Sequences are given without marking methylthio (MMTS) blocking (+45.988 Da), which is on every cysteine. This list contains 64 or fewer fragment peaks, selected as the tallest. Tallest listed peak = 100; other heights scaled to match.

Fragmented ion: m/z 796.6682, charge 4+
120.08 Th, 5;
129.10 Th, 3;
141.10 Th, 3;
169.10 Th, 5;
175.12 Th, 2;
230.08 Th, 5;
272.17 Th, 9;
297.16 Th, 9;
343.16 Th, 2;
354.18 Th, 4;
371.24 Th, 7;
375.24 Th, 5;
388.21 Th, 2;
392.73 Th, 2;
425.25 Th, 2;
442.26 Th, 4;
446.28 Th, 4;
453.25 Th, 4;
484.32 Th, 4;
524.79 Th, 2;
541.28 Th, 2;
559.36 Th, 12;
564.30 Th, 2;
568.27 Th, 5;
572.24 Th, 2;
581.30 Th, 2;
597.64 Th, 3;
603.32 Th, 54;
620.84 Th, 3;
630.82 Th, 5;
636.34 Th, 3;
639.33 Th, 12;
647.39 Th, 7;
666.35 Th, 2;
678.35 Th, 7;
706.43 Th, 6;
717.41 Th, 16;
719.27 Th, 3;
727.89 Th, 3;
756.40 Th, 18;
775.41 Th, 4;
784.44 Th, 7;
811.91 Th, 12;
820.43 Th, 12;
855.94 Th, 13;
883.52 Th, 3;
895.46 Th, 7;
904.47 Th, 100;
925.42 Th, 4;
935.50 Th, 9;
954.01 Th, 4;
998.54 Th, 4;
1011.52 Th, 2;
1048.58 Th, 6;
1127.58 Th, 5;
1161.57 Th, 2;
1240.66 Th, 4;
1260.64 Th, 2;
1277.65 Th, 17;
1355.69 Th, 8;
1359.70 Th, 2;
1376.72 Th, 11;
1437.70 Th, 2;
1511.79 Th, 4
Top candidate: KFVALFDNLNDVPAQGVDLEDVHYIVPR (secure, 99%)
Elemental formula: C146H223N37O43
Calculated monoisotopic mass: 3182.6400 Da
Precursor mass error: +1.1 ppm
Bond coverage: 23 of 27
Measured neutral mass: 3182.644 Da
Annotation: F immonium (120.08), PA-CO internal (141.10), PA internal (169.10), DN internal (230.08), y2 (272.17), PAQ internal (297.16), DNL internal (343.16), PAQG internal (354.18), y3 (371.24), b3 (375.24), y6²⁺ (392.73), y7²⁺ (442.26), b4 (446.28), PAQGV internal (453.25), y4 (484.32), b9²⁺ (524.79), b5 (559.36), y9²⁺ (564.30), PAQGVD internal (568.27), y16³⁺ (603.32), y10²⁺ (620.84), b11-NH3²⁺ (630.82), y17³⁺ (636.34), b11²⁺ (639.33), y5 (647.39), y11²⁺ (678.35), b6 (706.43), y12²⁺ (727.89), y13²⁺ (756.40), y6 (784.44), y14-NH3²⁺ (811.91), y14²⁺ (820.43), y15²⁺ (855.94), y7 (883.52), y16-H2O²⁺ (895.46), y16²⁺ (904.47), b8 (935.50), y17²⁺ (954.01), y8 (998.54), y18²⁺ (1011.52), b9 (1048.58), y9 (1127.58), y10 (1240.66), b11 (1277.65), y11 (1355.69), b12-NH3 (1359.70), b12 (1376.72), y13 (1511.79)

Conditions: Origin (species): Heligmosomoides polygyrus bakeri. Experimental condition: material: excretory-secretory products; time: L4 stage (6 days post infection). For digestion, trypsin was used. Which instrument? LTQ Orbitrap Elite.